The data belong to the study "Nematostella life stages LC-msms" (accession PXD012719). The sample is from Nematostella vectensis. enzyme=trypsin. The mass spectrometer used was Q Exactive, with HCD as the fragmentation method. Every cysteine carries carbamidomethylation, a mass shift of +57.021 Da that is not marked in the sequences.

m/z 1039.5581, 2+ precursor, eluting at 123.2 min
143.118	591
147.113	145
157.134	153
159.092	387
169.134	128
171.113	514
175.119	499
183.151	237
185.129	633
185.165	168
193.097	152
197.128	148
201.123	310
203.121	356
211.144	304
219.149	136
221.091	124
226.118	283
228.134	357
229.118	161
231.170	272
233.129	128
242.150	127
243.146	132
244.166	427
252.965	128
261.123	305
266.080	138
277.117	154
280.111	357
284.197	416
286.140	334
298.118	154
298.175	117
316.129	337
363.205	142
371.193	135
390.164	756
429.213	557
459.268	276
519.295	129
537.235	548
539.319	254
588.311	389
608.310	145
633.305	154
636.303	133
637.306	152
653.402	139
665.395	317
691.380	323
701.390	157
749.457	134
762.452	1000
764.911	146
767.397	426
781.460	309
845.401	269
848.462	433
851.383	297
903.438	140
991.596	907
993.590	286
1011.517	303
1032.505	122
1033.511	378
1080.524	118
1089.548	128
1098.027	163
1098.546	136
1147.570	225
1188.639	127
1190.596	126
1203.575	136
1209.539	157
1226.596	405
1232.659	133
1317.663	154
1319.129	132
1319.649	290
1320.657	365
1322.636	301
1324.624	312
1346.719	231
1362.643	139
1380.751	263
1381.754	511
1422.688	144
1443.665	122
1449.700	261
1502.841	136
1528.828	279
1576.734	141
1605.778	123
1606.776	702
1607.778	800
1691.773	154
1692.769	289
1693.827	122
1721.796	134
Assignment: [Acetyl]-SWLFGVNKDNLPPPNLPK - 0.99
Modified residues: acetylation on the N-terminus; Chemical formula: C98H148N24O26; Calculated mass: 2077.0997 Da; Precursor error: +1.0 ppm; Cleavages seen: 11 of 17; From protein: AAA+ ATPase domain-containing protein (NEMVEDRAFT_v1g165363, A7S1M1); Residues the ladder does not order: S1-W2, N7-D9, P13-L16
Fragment assignments: y7 at 762.452; b3 at 429.213; y2 at 244.166; W immonium at 159.092; b2 at 316.129; y6 at 665.395; y12 at 1346.719; b5 at 633.305; b2-H2O at 298.118; y1 at 147.113; y14 at 1502.841; b10 at 1203.575; b9 at 1089.548